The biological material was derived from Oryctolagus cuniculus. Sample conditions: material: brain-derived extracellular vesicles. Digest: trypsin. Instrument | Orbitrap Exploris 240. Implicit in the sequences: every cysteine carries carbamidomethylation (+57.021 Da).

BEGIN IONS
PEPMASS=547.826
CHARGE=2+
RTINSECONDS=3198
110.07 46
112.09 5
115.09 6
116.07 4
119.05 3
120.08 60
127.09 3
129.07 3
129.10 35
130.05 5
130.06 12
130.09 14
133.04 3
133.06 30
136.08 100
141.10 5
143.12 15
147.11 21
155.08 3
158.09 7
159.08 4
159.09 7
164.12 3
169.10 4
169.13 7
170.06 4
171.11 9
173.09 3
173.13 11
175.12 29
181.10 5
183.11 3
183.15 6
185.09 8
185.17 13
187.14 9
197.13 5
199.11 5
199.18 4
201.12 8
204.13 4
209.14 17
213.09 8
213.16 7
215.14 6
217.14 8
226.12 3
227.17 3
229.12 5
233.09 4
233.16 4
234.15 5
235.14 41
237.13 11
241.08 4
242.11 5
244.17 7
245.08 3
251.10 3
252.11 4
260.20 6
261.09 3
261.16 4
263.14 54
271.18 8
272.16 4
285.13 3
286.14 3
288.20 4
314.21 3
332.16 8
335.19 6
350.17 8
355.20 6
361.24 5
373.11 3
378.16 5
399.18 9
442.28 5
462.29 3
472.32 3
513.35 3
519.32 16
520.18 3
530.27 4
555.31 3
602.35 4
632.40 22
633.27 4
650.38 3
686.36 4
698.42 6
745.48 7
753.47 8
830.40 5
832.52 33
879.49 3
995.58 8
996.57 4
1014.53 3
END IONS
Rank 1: VYSILGTTLK (prob. 99%)
Mods: none; Elemental formula: C51H87N11O15; Matched intensity: 40%; Cleavages seen: 9 of 9; Protein's organism: Oryctolagus cuniculus; Order not shown by the fragments: none
Fragment annotation:
129.10 y1-H2O
130.09 y1-NH3
136.08 immonium Y
147.11 y1
235.14 a2
260.20 y2
263.14 b2
272.16 int. LGT
314.21 int. SIL
332.16 b3-H2O
350.17 b3
361.24 y3
462.29 y4
519.32 y5
632.40 y6
745.48 y7
832.52 y8
995.58 y9